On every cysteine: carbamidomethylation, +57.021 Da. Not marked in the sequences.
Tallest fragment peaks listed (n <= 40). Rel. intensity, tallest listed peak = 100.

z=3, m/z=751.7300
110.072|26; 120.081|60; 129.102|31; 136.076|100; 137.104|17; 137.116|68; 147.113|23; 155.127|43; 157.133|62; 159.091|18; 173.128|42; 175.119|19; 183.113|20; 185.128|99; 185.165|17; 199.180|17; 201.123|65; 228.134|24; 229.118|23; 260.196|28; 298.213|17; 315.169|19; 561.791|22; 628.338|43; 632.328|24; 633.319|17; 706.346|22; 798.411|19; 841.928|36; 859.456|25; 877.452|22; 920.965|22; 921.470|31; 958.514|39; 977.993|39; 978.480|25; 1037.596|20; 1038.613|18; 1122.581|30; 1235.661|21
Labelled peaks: y(1) +K (147.113); y(2) +L (260.196); y(6) (632.328); y(8) +NI (859.456); y(9) +V (958.514); y(13) 2+ (706.346); y(15) 2+ +AI (798.411); y(16) 2+ +S (841.928); y(17) 2+ +A (877.452); y(18) 2+ +S (920.965); y(19) 2+ +N (977.993); b(2) +LA (185.128); b(3) +L (298.213); y(1)-H2O (129.102); a(2) (157.133); LNS internal (315.169); imm(H) (110.072); y(18) 2+ isotope (921.470)
Call: LALNSASAIGCHVVNIGAEDLK picked at isotope +1 - 0.90
Mods: only the fixed ones; Molecular formula: C96H162N28O32S; Bond coverage: 12 of 21; Order not fixed by the main ion series: L1-A2, A8-I9, G10-V13, N15-I16, G17-D20

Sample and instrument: Taxon: Homo sapiens. Recorded for this sample: material: formalin-fixed paraffin-embedded tumor tissue; clinical group: diffuse large B-cell lymphoma; mixed: patient tumor and super-SILAC cell line standard; extract: tryptic peptides, strong anion exchange fractionation. Which fragmentation method? HCD.